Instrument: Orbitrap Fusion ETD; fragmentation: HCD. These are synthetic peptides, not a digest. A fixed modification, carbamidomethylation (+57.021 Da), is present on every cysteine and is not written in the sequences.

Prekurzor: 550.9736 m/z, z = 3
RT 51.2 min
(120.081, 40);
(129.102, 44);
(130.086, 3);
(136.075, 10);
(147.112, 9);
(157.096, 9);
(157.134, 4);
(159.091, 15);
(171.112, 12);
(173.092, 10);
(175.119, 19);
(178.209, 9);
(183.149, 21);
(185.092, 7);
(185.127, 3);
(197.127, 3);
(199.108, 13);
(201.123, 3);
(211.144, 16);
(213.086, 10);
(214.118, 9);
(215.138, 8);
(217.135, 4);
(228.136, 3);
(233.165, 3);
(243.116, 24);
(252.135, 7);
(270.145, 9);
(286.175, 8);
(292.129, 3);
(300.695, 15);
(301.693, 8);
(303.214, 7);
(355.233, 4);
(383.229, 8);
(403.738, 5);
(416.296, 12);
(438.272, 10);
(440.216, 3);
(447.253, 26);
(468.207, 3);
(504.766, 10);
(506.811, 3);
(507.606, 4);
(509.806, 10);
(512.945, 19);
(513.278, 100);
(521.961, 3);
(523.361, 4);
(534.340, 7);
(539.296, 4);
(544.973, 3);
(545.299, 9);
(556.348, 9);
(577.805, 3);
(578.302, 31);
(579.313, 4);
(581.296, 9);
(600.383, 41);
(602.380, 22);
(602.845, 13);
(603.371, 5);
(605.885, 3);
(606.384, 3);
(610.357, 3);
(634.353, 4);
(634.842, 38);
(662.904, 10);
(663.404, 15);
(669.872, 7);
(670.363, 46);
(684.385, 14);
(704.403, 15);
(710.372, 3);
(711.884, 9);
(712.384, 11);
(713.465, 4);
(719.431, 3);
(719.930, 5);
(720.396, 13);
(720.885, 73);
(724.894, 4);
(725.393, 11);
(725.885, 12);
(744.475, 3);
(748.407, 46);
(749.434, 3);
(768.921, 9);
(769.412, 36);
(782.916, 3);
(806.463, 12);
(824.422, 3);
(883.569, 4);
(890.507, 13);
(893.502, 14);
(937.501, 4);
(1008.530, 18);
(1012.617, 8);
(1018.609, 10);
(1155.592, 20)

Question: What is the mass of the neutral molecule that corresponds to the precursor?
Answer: The calculation (m/z − 1.00728) × 3 returns 1649.899 Da.

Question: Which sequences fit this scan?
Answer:
1. LPTALFN[+0.9840]SGFWLKR	99%

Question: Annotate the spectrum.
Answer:
mz,ion
120.08,imm. F
157.13,AL-CO internal
159.09,imm. W
171.11,PT-CO internal
173.09,TA internal
175.12,y1
183.15,a2
185.13,AL internal
199.11,PT internal
211.14,b2
252.14,PTA-H2O internal
270.15,PTA internal
286.18,TAL internal
292.13,SGF internal
301.69,y4++
303.21,y2
355.23,a4
383.23,b4
403.74,y6++
416.30,y3
447.25,y7++
504.77,y8++
513.28,y13+++
544.97,prec-H2O+++
545.30,prec-NH3+++
578.30,y9++
602.38,y4
634.84,y10++
670.36,y11++
711.88,y12-H2O++
712.38,y12-H2O++ iso1
720.89,y12++
769.41,y13++
806.46,y6
893.50,y7
1008.53,y8
1155.59,y9